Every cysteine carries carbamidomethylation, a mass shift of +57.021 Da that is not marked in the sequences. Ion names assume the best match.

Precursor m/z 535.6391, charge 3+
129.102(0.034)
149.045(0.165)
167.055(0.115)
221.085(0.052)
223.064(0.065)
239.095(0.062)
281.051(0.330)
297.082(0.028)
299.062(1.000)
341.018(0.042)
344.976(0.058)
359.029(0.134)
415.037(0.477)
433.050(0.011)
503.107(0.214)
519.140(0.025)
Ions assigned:
| m/z | ion |
|---|---|
| 129.102 | a2 |
Leading candidate: GVPKPGSPPLDLSNVK 60%
Neutral mass: 1603.895 Da

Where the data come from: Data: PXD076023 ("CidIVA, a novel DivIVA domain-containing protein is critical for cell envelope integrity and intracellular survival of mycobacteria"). Sample details: organism: Mycobacterium smegmatis; material: cell lysate immunoprecipitate; treatment: anti-FLAG pull-down; time: 12 h growth. Protein cleavage by trypsin. The instrument in this experiment was orbitrap; ions were fragmented by HCD.